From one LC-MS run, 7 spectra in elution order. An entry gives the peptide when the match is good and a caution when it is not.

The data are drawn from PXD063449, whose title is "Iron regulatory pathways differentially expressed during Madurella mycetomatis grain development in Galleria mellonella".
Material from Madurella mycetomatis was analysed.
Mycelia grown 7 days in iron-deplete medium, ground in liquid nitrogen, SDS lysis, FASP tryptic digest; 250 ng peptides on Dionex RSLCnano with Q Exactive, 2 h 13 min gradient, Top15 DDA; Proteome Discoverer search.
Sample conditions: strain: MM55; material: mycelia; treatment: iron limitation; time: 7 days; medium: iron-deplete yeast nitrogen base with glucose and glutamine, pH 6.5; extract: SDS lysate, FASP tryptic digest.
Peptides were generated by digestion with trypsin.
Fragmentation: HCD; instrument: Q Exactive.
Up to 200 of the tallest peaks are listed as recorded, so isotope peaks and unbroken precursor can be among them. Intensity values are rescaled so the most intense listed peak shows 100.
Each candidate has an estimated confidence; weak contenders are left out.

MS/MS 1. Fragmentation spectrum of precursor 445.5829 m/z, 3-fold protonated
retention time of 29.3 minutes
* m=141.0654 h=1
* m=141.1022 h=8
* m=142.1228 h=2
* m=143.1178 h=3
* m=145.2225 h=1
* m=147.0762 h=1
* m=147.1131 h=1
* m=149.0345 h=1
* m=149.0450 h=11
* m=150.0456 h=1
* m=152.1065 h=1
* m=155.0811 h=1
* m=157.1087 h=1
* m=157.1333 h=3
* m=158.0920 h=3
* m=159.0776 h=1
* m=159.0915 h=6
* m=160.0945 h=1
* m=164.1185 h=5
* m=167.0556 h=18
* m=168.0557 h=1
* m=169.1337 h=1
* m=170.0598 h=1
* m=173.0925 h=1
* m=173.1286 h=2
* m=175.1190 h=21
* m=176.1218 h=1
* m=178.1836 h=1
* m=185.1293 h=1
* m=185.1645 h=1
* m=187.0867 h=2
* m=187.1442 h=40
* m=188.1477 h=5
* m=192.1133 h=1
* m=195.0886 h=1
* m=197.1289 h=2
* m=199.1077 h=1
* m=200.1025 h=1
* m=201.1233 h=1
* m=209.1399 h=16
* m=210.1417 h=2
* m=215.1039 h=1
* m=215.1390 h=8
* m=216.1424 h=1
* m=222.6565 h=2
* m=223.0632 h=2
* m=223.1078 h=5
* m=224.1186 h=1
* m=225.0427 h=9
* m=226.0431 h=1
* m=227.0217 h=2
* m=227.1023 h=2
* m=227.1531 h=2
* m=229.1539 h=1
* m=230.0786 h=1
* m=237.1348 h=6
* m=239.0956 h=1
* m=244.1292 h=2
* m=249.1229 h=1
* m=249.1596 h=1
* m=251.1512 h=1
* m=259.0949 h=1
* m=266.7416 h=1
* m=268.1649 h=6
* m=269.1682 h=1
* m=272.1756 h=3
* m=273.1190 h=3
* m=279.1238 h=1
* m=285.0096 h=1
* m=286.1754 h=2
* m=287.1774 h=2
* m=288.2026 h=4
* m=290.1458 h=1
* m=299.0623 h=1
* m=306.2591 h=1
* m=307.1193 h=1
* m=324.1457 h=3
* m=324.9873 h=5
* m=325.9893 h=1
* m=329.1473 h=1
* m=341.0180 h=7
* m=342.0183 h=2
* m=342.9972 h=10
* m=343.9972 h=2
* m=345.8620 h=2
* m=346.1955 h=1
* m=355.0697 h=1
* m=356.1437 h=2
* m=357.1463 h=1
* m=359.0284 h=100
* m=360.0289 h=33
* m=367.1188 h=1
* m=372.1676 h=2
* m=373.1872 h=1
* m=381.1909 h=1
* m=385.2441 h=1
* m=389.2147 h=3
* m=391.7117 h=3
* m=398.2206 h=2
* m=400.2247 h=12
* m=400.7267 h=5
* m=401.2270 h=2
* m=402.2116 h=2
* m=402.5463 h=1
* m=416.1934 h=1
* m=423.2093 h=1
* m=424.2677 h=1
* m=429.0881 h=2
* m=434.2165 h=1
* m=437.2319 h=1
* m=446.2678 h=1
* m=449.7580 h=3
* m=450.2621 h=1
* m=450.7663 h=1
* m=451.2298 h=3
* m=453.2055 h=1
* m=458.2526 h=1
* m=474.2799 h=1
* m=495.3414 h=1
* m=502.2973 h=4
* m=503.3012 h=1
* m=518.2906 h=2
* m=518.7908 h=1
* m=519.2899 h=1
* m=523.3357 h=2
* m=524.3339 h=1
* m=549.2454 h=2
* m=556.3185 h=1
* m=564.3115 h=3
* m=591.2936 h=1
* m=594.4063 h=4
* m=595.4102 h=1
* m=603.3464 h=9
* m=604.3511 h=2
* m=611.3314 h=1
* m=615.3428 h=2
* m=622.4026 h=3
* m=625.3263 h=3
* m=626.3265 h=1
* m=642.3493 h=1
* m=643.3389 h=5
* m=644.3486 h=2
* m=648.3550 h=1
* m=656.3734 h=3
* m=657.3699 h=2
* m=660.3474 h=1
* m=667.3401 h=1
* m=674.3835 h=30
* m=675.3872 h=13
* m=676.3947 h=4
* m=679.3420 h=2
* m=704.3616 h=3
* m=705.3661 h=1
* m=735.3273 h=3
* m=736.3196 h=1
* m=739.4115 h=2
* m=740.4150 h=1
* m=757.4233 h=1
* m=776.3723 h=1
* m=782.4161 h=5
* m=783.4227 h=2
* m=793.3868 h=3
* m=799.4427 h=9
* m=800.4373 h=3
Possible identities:
  LWHVPEELRR (80%)
Fragment assignments:
- y1, 175.12
- y3^2+, 222.66
- y6, 799.44
- y6^2+, 400.22
- y7^2+, 449.76
- y8^2+, 518.29
- y8^3+, 345.86
- y9^2+, 611.33
- b3, 437.23
- y1-18, 157.11
- y1-17, 158.09
- y4-17, 556.32
- y6-17, 782.42
- y6-17^2+, 391.71
- b5-18, 615.34
- a2, 272.18
- immonium W, 159.09
- immonium W 13C, 160.09
- y1 13C, 176.12
- y8^3+ 13C, 346.20
- y6^2+ 13C, 400.73
- y6^2+ 13C2, 401.23
- y7^2+ 13C, 450.26
- y7^2+ 13C2, 450.77
- y8^2+ 13C, 518.79
- y8^2+ 13C2, 519.29
- y6-17 13C, 783.42

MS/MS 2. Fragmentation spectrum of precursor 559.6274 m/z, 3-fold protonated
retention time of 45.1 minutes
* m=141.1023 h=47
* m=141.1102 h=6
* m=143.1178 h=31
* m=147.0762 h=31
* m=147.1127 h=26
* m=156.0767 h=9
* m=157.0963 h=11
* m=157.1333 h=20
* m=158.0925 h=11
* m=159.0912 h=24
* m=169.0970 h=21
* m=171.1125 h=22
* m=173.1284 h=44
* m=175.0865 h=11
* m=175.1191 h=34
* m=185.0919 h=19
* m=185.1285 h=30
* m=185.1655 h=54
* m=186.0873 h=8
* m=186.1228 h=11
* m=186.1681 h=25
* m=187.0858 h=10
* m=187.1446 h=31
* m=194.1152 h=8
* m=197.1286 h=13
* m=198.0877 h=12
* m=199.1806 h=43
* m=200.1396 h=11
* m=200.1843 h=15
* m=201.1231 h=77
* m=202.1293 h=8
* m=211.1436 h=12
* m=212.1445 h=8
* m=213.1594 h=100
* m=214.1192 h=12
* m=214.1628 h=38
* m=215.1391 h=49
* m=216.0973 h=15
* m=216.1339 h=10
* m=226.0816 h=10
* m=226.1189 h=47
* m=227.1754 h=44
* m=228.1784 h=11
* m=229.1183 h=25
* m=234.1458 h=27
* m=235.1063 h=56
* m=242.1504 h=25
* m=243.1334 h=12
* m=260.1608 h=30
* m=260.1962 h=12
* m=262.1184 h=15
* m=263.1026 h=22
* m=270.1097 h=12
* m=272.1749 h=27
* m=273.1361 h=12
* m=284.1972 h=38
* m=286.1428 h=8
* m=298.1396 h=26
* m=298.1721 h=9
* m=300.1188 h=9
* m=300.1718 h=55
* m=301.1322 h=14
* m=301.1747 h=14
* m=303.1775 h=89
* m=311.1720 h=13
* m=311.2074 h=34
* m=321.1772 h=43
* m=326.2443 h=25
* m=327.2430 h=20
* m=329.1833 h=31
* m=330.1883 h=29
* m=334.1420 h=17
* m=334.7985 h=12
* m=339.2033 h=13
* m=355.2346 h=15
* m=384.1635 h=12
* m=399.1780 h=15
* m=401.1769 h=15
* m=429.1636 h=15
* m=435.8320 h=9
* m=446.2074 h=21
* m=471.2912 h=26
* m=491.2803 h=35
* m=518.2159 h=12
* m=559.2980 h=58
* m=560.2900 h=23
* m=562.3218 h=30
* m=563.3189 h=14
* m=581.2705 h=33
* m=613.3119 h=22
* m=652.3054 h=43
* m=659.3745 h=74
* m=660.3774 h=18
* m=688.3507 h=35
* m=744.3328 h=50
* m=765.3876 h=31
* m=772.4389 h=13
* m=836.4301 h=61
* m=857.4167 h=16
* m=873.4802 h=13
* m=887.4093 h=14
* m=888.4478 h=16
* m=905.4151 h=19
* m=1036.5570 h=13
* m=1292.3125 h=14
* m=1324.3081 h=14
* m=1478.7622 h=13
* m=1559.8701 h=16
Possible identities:
  LENFHYTLPAGISSK (98%)
Share of listed intensity explained: 16% | Protein match: Pyranose dehydrogenase 3 (MMYC01_204230, A0A175WA90) | Protein's organism: Madurella mycetomatis
Fragment assignments:
- y1, 147.11
- y2, 234.15
- y3, 321.18
- y5, 491.28
- y6, 562.32
- y7, 659.37
- y10, 1036.56
- b2, 243.13
- b7, 905.42
- y2-18, 216.13
- b7-18, 887.41
- b11-18^2+, 613.31
- a2, 215.14
- a3, 329.18
- y7 13C, 660.38

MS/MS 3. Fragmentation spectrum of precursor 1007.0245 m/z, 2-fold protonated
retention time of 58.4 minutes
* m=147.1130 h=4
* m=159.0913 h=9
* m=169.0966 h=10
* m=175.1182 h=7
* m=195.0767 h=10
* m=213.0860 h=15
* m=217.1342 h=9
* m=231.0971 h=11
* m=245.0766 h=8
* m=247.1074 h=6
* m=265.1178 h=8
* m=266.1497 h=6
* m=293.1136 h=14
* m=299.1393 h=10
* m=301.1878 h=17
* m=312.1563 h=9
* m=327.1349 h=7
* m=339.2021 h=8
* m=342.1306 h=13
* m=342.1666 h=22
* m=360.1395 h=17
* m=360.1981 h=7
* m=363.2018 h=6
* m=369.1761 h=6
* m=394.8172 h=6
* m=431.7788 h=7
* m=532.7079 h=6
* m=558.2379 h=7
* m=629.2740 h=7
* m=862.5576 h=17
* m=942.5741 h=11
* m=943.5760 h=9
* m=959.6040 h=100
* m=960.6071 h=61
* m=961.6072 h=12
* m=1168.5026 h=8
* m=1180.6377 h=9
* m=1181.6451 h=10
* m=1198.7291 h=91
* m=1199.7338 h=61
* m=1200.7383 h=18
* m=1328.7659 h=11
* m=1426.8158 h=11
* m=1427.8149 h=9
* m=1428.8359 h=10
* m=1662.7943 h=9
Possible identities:
  ETEYYEPAAPPPAPIVIR (90%)
Share of listed intensity explained: 70% | Protein match: Nipped-B-like protein B (MMYC01_201110, A0A175WEI0) | Protein's organism: Madurella mycetomatis
Fragment assignments:
- y1, 175.12
- y8, 862.56
- y9, 959.60
- y12, 1198.73
- b2, 231.10
- b3, 360.14
- y9-17, 942.57
- b2-18, 213.09
- b3-18, 342.13
- internal-PA, 169.10
- internal-EY-28, 265.12
- internal-APP, 266.15
- internal-EY, 293.11
- internal-YY-28, 299.14
- internal-YY, 327.13
- internal-APPP, 363.20
- internal-EPAA, 369.18
- y9-17 13C, 943.58
- y9 13C, 960.61
- y9 13C2, 961.61
- y12 13C, 1199.73
- y12 13C2, 1200.74

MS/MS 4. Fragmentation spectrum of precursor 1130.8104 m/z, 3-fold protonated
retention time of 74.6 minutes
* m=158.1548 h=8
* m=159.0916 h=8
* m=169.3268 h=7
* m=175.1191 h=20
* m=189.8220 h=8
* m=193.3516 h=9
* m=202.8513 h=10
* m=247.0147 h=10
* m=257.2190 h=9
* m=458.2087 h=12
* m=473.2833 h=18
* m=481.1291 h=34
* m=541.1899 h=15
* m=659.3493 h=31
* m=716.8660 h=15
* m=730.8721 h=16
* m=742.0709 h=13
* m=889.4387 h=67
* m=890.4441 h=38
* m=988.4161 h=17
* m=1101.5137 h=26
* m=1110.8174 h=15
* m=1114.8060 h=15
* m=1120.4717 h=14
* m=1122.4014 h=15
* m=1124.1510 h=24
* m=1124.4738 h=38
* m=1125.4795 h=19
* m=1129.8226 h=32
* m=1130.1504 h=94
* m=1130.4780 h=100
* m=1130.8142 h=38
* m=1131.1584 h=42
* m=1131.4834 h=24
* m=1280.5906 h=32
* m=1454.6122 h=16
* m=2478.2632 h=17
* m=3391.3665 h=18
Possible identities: no reliable match

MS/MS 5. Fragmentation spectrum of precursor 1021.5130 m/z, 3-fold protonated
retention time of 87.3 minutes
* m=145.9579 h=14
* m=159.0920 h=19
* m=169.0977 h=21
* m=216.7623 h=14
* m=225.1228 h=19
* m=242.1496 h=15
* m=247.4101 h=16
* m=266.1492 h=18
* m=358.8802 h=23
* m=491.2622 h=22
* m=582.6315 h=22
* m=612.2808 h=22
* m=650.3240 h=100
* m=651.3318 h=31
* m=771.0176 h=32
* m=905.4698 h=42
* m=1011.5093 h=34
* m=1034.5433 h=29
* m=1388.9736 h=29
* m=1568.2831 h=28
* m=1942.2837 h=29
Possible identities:
  QIQGVIQTVGQFC[Carbamidomethyl]ENLNVEAAIPGSFSR (60%)
Fragment assignments:
- y6, 650.32
- y9, 905.47
- y10, 1034.54
- b2, 242.15
- b2-17, 225.12
- y6 13C, 651.33

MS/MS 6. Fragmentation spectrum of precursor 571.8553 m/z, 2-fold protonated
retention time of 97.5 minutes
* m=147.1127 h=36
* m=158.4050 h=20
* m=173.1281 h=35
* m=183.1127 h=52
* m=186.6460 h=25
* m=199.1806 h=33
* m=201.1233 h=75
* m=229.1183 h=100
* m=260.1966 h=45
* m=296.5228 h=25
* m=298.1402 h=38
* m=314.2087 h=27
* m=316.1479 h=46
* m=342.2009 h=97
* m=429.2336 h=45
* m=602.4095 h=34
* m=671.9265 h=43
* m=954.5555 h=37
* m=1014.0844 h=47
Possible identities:
  DILSARLRAK (55%)
Fragment assignments:
- y1, 147.11
- b2, 229.12
- b3, 342.20
- b4, 429.23
- a2, 201.12
- a3, 314.21

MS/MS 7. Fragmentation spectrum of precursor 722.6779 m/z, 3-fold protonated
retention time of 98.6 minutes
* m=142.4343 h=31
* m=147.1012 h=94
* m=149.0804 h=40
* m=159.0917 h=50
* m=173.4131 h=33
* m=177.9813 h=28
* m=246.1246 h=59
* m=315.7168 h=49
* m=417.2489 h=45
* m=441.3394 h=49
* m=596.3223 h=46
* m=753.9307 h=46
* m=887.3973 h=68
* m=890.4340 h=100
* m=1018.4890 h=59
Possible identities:
  QYDPTLEGMIQSWAEREL (60%)
Fragment assignments:
- y3, 417.25
- y7, 890.43
- y8, 1018.49
- immonium W, 159.09